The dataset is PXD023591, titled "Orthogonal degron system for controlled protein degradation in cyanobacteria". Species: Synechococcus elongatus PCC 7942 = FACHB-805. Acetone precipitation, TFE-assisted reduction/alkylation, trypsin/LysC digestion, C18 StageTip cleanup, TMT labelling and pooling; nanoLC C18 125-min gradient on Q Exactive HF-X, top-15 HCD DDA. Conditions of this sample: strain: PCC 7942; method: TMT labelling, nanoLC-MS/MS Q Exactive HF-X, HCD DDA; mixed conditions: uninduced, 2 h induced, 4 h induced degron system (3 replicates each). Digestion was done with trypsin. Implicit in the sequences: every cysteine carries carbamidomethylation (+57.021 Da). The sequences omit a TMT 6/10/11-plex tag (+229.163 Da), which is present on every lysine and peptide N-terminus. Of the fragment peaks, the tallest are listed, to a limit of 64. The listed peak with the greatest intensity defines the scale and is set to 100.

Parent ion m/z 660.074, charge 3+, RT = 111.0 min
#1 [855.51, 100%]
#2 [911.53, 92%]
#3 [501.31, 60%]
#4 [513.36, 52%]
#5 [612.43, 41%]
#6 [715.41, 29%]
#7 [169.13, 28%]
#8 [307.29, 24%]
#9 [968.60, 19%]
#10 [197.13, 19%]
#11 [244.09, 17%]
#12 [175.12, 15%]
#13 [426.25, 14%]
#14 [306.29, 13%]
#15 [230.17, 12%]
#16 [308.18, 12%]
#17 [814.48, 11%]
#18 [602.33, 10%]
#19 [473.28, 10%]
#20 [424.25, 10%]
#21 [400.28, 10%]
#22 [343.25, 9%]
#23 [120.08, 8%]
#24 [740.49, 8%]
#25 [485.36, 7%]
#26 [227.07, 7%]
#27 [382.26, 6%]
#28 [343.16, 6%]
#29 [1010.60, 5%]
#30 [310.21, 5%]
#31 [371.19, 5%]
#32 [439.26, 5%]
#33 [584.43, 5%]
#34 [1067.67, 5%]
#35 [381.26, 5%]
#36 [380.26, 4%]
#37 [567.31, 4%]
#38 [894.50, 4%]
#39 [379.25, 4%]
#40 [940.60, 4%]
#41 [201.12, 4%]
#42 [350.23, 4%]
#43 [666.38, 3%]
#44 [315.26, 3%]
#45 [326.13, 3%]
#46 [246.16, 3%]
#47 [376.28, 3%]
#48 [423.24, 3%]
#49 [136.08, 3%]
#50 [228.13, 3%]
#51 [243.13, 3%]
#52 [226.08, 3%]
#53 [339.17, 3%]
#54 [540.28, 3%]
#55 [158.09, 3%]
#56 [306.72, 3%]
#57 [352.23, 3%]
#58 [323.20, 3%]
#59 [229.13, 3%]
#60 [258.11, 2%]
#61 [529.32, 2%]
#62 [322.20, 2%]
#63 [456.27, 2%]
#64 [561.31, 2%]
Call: IGLVQDLVPVLEQVAR
Estimated probability: 0.90
Other candidates: none in contention
Modifications: only the fixed ones
Formula: C87[13C]4H157N22[15N]O25
Theoretical neutral mass: 1977.1826 Da
Share of listed intensity explained: 73%
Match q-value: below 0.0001
Peaks accounted for:
- b6, 855.51
- y8, 911.53
- b3, 513.36
- b4, 612.43
- y6, 715.41
- internal-VP-CO, 169.13
- b7, 968.60
- internal-VP, 197.13
- internal-QD, 244.09
- y1, 175.12
- intact tag, 230.17
- y7, 814.48
- y5, 602.33
- y4, 473.28
- b2, 400.28
- b1, 343.25
- b5, 740.49
- a3, 485.36
- internal-VQD, 343.16
- y9, 1010.60
- internal-LVP, 310.21
- internal-LEQ, 371.19
- internal-PVLE, 439.26
- a4, 584.43
- b8, 1067.67
- internal-PVLEQ, 567.31
- y8-NH3, 894.50
- a7, 940.60
- internal-PVLEQV, 666.38
- a1, 315.26
- y2, 246.16
- internal-VQ, 228.13
- internal-LE, 243.13
- y1-NH3, 158.09
- y2-NH3, 229.13
- internal-EQ, 258.11
- y8++, 456.27